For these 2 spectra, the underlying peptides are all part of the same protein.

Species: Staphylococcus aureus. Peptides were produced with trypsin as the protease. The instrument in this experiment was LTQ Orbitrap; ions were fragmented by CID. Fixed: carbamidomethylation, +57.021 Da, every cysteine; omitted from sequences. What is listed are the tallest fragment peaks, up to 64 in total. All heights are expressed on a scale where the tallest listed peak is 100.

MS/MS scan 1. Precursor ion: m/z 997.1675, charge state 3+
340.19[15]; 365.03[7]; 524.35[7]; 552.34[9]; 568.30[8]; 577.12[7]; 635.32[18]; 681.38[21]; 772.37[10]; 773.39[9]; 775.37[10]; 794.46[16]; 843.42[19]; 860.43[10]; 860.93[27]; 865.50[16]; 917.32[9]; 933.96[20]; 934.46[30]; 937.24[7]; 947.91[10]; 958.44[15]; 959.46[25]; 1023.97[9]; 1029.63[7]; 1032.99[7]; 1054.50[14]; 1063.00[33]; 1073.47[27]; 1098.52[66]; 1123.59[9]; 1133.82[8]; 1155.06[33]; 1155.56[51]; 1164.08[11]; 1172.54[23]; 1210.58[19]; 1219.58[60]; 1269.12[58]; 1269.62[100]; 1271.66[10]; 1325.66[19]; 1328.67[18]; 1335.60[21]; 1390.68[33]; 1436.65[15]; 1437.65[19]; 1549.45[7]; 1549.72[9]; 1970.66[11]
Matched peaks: b3 (340.19); a5 (524.35); b5 (552.34); int. PEIVE (568.30); y7 (635.32); b6 (681.38); y8 (772.37); y15²⁺ (775.37); b7 (794.46); y9 (843.42); y17²⁺ (860.43); b8 (865.50); y18²⁺ (933.96); y18²⁺+i (934.46); y10 (958.44); y20²⁺ (1063.00); y11 (1073.47); y21²⁺ (1098.52); b10 (1123.59); y22²⁺ (1155.06); y22²⁺+i (1155.56); y12 (1172.54); y23-H2O²⁺ (1210.58); y23²⁺ (1219.58); y24²⁺ (1269.12); b24-H2O²⁺ (1269.62); y25²⁺ (1325.66); y13 (1335.60); y14 (1436.65); y14+i (1437.65); y15 (1549.72)
Ranked matches: {"LPEIVEIAEEFGLLTYVDDAHGSGVMGK": "99%"}

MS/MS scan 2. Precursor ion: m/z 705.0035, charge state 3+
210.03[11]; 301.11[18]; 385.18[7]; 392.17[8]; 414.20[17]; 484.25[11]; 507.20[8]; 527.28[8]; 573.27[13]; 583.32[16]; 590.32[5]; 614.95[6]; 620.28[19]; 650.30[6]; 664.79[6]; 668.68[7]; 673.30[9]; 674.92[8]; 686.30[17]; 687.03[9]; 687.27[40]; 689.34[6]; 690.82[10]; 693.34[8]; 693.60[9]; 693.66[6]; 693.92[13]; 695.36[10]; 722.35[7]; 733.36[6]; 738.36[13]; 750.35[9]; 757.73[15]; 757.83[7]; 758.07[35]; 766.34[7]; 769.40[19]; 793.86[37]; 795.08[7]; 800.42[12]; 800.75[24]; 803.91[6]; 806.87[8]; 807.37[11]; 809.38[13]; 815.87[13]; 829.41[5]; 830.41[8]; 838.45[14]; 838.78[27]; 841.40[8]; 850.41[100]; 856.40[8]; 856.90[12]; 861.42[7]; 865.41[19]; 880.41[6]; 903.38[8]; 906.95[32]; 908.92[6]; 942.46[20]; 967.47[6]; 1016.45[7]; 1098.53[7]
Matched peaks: b3 (301.11); y3 (392.17); b4 (414.20); y4 (507.20); b5 (527.28); y5 (620.28); b13²⁺ (690.82); y6 (733.36); b14-H2O²⁺ (738.36); y13²⁺ (750.35); y14²⁺ (793.86); b15²⁺ (803.91); y15-H2O²⁺ (841.40); y15²⁺ (850.41); b16²⁺ (861.42); y16²⁺ (906.95); y17²⁺ (942.46)
Ranked matches: {"NDAILSDELNHASIIDGCR": "99%"}

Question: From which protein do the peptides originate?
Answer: Putative pyridoxal phosphate-dependent acyltransferase (SAV0550, P60121).

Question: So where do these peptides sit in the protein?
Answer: NDAILSDELNHASIIDGCR (125-143), LPEIVEIAEEFGLLTYVDDAHGSGVMGK (193-220).

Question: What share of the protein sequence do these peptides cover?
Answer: 12% of the sequence (47 out of 395 residues).